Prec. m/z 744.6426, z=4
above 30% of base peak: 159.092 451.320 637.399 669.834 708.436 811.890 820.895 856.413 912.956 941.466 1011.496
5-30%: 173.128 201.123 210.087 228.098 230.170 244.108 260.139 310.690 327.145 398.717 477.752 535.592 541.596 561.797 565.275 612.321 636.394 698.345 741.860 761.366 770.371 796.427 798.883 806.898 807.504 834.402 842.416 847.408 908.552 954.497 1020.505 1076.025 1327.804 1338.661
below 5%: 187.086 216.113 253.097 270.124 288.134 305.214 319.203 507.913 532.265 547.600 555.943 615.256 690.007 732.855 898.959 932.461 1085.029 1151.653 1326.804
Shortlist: {"(+304.21)-GRYDSAPATDGSGTALGWTVAWK(+304.21)": "99%"}
Modified residues: a TMTpro tag on the N-terminus and a TMTpro tag on K23; Formula: C121[13C]14H205N31[15N]4O40; Monoisotopic mass: 2974.5434 Da; Error: -0.7 ppm; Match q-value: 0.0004; Cleavage: one end was not made by the enzyme
Fragment ions: 637.399: y2; 159.092: immonium W; 856.413: b15^2; 451.320: y1; 708.436: y3; 941.466: b17^2; 820.895: b14^2; 912.956: b16^2; 669.834: b10^2; 811.890: b14-H2O^2; 847.408: b15-H2O^2; 807.504: y4; 770.371: b13^2; 698.345: b11^2; 741.860: b12^2; 908.552: y5; 1076.025: b19-H2O^2; 561.797: b8^2; 612.321: b9^2; 477.752: b6^2; 796.427: b4; 173.128: int(TV-CO); 954.497: b6; 310.690: y2-NH3^2; 244.108: int(GW); 260.139: int(WT-CO); 201.123: int(TV); 398.717: b4^2; 761.366: b13-H2O^2; 1338.661: b10; 216.113: int(GW-CO); 932.461: b17-H2O^2; 305.214: intact tag; 319.203: y2^2; 732.855: b12-H2O^2; 288.134: int(WT); 270.124: int(WT-H2O); 1151.653: y7; 1085.029: b19^2

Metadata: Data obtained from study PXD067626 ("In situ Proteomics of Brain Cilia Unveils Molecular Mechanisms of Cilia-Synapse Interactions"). The sample is from Mus musculus. Proteins were subjected to digestion with trypsin. Fragmentation by HCD.